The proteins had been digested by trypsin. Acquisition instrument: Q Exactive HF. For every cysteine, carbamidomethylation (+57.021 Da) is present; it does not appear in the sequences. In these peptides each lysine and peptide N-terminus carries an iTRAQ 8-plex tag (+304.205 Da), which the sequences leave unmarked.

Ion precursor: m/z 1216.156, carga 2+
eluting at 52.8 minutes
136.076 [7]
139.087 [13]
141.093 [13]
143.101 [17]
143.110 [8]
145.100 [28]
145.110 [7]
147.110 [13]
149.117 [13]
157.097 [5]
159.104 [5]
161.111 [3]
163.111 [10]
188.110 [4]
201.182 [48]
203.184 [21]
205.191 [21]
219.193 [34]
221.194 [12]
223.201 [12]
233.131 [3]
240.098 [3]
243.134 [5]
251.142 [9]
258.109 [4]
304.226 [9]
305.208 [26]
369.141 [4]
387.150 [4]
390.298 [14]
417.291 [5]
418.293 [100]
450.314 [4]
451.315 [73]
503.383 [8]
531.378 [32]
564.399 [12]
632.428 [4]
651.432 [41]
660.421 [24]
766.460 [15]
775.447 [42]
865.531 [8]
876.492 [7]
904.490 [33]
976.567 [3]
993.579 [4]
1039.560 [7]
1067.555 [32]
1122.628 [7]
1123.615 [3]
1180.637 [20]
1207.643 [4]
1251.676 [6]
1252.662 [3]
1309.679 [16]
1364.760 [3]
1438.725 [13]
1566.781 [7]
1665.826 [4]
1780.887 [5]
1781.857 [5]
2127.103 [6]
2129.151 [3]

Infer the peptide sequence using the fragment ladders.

Precursor m/z 1216.156 at 2+ works out to 2430.297 Da neutral mass.

The y ladder begins at 19.018 (water plus a proton) and is read from the C-terminus:
y1 451.315: +432.297 = K(+304.21)
y2 564.399: +113.084 = L/I
y3 651.432: +87.033 = S
y4 766.460: +115.028 = D
y5 865.531: +99.071 = V
y6 993.579: +128.048 = Q
y7 1122.628: +129.049 = E
y8 1251.676: +129.048 = E
y9 1364.760: +113.084 = L/I
Delta (MH+ - last y): 1066.54 = an unresolved gap

The b series is read from the N-terminus and starts from a proton (1.007):
b1 418.293: +417.286 = L/I with the terminal +304.21
b2 531.378: +113.085 = L/I
b3 660.421: +129.043 = E
b4 775.447: +115.026 = D
b5 904.490: +129.043 = E
b6 1067.555: +163.065 = Y
b7 1180.637: +113.082 = L/I
b8 1309.679: +129.042 = E
b9 1438.725: +129.046 = E
b10 1566.781: +128.056 = Q
b12 1780.887: +214.106 = tentatively D + V, order unknown
Spacing between the final b ion and MH+ minus water: 632.41 = an unresolved gap

Calculated mass 2430.299 Da; matched peptide LLEDEYLEEQVDSIK. Caveat: nothing in these steps tells L from I.

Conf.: firm
Ions assigned:
- y1+, 451.315
- y2+, 564.399
- y3+, 651.432
- y4+, 766.460
- y5+, 865.531
- y6+, 993.579
- y7+, 1122.628
- y8+, 1251.676
- y9+, 1364.760
- b1+, 418.293
- b2+, 531.378
- b3+, 660.421
- b4+, 775.447
- b5+, 904.490
- b6+, 1067.555
- b7+, 1180.637
- b8+, 1309.679
- b9+, 1438.725
- b10+, 1566.781
- b11+, 1665.826
- b12+, 1780.887
- y6-NH3+, 976.567
- a1+, 390.298
- a2+, 503.383
- a3+, 632.428
- a5+, 876.492
- a6+, 1039.560
- prec-NH3++, 1207.643
- int(EQ-H2O), 240.098
- int(LE), 243.134
- int(EQ), 258.109
- int(EEQ-H2O), 369.141
- int(EEQ), 387.150
- imm. Y, 136.076